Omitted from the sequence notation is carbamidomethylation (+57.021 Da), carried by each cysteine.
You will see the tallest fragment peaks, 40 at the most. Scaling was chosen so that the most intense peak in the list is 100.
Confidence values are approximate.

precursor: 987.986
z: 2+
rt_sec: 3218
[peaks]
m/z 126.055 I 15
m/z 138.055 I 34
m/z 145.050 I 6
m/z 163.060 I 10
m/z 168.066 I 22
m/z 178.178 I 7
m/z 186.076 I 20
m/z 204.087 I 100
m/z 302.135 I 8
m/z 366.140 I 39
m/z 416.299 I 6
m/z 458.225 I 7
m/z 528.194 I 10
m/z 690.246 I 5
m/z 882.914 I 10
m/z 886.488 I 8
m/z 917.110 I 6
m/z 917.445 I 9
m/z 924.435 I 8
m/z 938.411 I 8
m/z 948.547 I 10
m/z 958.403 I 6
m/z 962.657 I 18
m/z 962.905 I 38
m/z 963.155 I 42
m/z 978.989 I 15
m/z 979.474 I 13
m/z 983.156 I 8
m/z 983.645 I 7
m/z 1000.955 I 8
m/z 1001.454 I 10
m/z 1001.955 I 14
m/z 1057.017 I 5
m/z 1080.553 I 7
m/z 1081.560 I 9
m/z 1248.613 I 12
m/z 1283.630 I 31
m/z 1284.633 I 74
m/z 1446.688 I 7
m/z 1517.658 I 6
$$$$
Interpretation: PLHGQDLFYEDEDLRK
Match confidence: 50%
Neutral mass: 1973.957 Da
Assigned peaks: 978.989 (p-H2O^2), 979.474 (p-NH3^2), 882.914 (y14^2), 416.299 (y3)

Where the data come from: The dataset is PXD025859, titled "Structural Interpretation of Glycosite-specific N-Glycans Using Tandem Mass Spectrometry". The sample: organism: Mus musculus; material: brain; treatment: sialidase. The enzyme used for digestion was trypsin. MS/MS on Orbitrap Fusion Lumos, fragmentation by HCD.